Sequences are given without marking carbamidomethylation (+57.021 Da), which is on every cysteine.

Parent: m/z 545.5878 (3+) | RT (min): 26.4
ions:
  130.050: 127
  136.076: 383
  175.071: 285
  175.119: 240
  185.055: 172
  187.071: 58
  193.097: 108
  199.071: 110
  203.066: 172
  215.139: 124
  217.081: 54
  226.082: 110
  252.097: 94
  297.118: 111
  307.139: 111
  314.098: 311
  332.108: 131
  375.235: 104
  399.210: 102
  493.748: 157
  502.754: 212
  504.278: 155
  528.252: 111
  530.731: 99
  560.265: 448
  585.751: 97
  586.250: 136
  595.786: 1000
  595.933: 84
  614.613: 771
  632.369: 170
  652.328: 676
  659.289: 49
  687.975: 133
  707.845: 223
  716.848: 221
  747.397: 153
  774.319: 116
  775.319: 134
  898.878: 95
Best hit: N[Deamidated]SELADEQDKETVR [99%]
Elemental formula: C65H107N19O30; Precursor mass error: -0.9 ppm; Protein's organism: Homo sapiens; Precursor neutral mass: 1633.742 Da; Order not fixed by the main ion series: N1-S2, E7-Q8, T12-V13
Marked peaks:
175.119 → y1 +R
375.235 → y3 +TV
504.278 → y4 +E
632.369 → y5 +K
747.397 → y6 +D
502.754 → y8++ +EQ
560.265 → y9++ +D
595.786 → y10++ +A
652.328 → y11++ +L
716.848 → y12++ +E
203.066 → b2 +N[Deamidated]S
332.108 → b3 +E
493.748 → y8-H2O++
707.845 → y12-H2O++
185.055 → b2-H2O
314.098 → b3-H2O
175.071 → a2
187.071 → internal AD
199.071 → internal SE-H2O
217.081 → internal SE

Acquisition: The biological source of the sample is Homo sapiens. The method of fragmentation was HCD.